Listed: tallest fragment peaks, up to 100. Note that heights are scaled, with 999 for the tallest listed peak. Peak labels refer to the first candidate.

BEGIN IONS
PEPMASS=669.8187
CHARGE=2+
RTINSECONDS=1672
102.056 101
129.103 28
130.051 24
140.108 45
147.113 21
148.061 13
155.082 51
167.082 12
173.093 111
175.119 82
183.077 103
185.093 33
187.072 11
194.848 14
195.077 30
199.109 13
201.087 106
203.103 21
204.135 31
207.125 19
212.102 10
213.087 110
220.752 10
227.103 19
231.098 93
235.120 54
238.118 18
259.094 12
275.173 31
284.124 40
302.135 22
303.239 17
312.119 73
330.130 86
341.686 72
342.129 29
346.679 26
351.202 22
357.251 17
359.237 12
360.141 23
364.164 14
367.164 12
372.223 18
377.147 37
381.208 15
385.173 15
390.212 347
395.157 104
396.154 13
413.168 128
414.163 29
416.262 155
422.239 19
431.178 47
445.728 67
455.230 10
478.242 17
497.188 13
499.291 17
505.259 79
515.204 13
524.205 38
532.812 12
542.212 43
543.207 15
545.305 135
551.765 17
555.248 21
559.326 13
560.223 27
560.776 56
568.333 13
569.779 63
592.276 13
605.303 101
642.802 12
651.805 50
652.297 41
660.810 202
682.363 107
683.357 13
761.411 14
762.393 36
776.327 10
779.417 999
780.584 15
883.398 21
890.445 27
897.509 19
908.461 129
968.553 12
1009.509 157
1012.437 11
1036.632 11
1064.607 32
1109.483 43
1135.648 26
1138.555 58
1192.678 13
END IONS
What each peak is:
102.06	a1
173.09	a2
175.12	y1
183.08	b2-18
187.07	internal-EG
199.11	internal-EP-28
201.09	b2
203.10	internal-ET-28
207.13	internal-PH-28
213.09	internal-ET-18
227.10	internal-EP
231.10	internal-ET
235.12	internal-PH
302.14	a3
312.12	b3-18
330.13	b3
341.69	y5^2
342.13	internal-ETE-18
359.24	y2
360.14	internal-ETE
364.16	internal-EPH
381.21	y6-18^2
390.21	y6^2
413.17	b4-18
416.26	y3
431.18	b4
445.73	y7-18^2
505.26	y8^2
542.21	b5-18
545.31	y4
560.22	b5
560.78	y9-18^2
569.78	y9^2
605.30	y10^2
660.81	p-18^2
682.36	y5
761.41	y6-18
762.39	y6-17
776.33	b7-18
779.42	y6
890.45	y7-18
908.46	y7
1009.51	y8
1138.56	y9
Call: EAETEPHEGK[+56.0262]R
Probability: 90%
PTMs: propionylation on K10
Formula: C55H87N17O22
Error: +1.3 ppm
Share of listed intensity explained: 77%
Bonds covered: 10 of 10
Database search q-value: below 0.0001
Source protein: Protein BUD31 homolog (BUD31, P41223)
Observed mass: 1337.623 Da
Order taken from the database: none

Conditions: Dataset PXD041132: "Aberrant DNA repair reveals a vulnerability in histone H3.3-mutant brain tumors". organism=Homo sapiens. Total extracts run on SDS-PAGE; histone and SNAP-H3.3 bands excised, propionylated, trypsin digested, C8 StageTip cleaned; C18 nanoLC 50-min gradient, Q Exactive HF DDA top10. Experimental condition: strain: U2OS; material: cells (histone gel bands from total extract). The proteins had been digested by trypsin. Instrument: Q Exactive HF, HCD.